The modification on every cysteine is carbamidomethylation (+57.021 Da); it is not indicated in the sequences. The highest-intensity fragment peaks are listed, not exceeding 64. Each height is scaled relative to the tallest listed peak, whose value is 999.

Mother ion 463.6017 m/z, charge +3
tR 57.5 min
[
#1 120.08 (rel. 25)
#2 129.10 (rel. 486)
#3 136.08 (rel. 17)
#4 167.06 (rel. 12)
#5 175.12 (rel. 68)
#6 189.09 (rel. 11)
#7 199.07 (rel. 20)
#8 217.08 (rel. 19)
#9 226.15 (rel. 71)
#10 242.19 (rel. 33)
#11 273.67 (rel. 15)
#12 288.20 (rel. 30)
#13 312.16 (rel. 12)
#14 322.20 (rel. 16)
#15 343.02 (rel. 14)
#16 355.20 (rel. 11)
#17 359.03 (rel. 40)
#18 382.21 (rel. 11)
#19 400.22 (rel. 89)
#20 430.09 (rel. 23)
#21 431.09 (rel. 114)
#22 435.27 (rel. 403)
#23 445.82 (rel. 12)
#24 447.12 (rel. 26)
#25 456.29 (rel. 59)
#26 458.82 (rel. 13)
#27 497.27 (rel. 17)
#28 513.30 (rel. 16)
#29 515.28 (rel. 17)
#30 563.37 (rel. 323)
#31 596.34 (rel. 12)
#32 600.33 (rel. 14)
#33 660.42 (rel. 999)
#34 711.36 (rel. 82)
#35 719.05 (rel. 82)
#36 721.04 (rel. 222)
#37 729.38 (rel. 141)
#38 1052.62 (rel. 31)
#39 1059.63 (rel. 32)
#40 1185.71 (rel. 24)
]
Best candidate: ESLKGVDPKFLR, probability 99%
PTMs: none
Molecular formula: C63H105N17O18
Precursor mass error: +0.7 ppm
Cleavages seen: 8 of 11
Interpreted peaks:
[
#1 120.08 (rel. 25) = immonium F
#2 129.10 (rel. 486) = unassigned
#3 136.08 (rel. 17) = unassigned
#4 167.06 (rel. 12) = unassigned
#5 175.12 (rel. 68) = y1+
#6 189.09 (rel. 11) = a2+
#7 199.07 (rel. 20) = b2-H2O+
#8 217.08 (rel. 19) = b2+
#9 226.15 (rel. 71) = internal PK
#10 242.19 (rel. 33) = internal LK
#11 273.67 (rel. 15) = y4-NH3++
#12 288.20 (rel. 30) = y2+
#13 312.16 (rel. 12) = b3-H2O+
#14 322.20 (rel. 16) = y5-NH3++
#15 343.02 (rel. 14) = unassigned
#16 355.20 (rel. 11) = unassigned
#17 359.03 (rel. 40) = unassigned
#18 382.21 (rel. 11) = unassigned
#19 400.22 (rel. 89) = internal KGVD
#20 430.09 (rel. 23) = unassigned
#21 431.09 (rel. 114) = unassigned
#22 435.27 (rel. 403) = y3+
#23 445.82 (rel. 12) = unassigned
#24 447.12 (rel. 26) = unassigned
#25 456.29 (rel. 59) = unassigned
#26 458.82 (rel. 13) = unassigned
#27 497.27 (rel. 17) = b5-H2O+
#28 513.30 (rel. 16) = unassigned
#29 515.28 (rel. 17) = b5+
#30 563.37 (rel. 323) = y4+
#31 596.34 (rel. 12) = b6-H2O+
#32 600.33 (rel. 14) = unassigned
#33 660.42 (rel. 999) = y5+
#34 711.36 (rel. 82) = b7-H2O+
#35 719.05 (rel. 82) = unassigned
#36 721.04 (rel. 222) = unassigned
#37 729.38 (rel. 141) = b7+
#38 1052.62 (rel. 31) = unassigned
#39 1059.63 (rel. 32) = y9+
#40 1185.71 (rel. 24) = unassigned
]

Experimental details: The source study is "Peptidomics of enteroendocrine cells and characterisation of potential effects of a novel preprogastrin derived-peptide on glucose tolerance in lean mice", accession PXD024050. Sample species: Mus musculus. The peptides were not produced by a protease digestion step. Acquisition was done on Q Exactive.